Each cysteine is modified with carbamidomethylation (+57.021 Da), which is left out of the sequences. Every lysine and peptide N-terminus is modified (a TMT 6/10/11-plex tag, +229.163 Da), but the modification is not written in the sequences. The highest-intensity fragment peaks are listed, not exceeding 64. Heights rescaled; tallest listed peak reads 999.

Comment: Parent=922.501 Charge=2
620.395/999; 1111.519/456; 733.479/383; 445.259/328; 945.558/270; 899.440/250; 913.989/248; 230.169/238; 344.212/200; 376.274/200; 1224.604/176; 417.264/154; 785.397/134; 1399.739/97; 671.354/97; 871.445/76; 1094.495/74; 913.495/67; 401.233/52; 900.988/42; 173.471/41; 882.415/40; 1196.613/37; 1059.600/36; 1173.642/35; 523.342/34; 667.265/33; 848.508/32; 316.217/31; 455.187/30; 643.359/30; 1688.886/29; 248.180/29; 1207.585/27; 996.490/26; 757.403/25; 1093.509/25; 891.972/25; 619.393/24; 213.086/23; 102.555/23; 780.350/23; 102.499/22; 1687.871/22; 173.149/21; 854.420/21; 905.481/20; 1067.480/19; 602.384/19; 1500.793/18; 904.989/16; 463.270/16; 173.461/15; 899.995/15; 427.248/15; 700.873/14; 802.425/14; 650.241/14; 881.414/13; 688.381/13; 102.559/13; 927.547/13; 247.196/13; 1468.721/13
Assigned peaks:
- y3, 620.395
- b8, 1111.519
- y4, 733.479
- b2, 445.259
- y6, 945.558
- b6, 899.440
- precursor-NH3^2, 913.989
- whole tag, 230.169
- b1, 344.212
- y1, 376.274
- b9, 1224.604
- a2, 417.264
- b5, 785.397
- y10, 1399.739
- b4, 671.354
- a6, 871.445
- b8-NH3, 1094.495
- precursor-H2O^2, 913.495
- b6-NH3, 882.415
- a9, 1196.613
- y7, 1059.600
- y8, 1173.642
- y2, 523.342
- internal-PENNPD, 667.265
- y5, 848.508
- a1, 316.217
- internal-PENN, 455.187
- a4, 643.359
- b9-NH3, 1207.585
- b7, 996.490
- a5, 757.403
- b8-H2O, 1093.509
- internal-PD, 213.086
- y3-H2O, 602.384
- y11, 1500.793
- b2-H2O, 427.248
- y6-H2O, 927.547
- b11, 1468.721
Proposed peptides:
1. NTPENNPDIPFK: very high
Modifications: only the fixed ones | Elemental formula: C77[13C]8H132N18[15N]2O25 | Calculated mass: 1842.9882 Da | Share of listed intensity explained: 90% | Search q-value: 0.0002 | Organism: Chaetomium thermophilum | Order taken from the database: P3-E4

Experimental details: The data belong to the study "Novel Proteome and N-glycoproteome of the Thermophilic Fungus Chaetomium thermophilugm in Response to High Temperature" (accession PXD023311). Taxon: Thermochaetoides thermophila. Sample conditions: strain: CGMCC 3.17990; material: mycelium; medium: CCM medium; time: 3 days growth; temperature: 30, 50 and 55 °C mixed in one TMT set; fraction: 14. The digest was prepared with trypsin. Recorded with HCD fragmentation (instrument: Q Exactive Plus).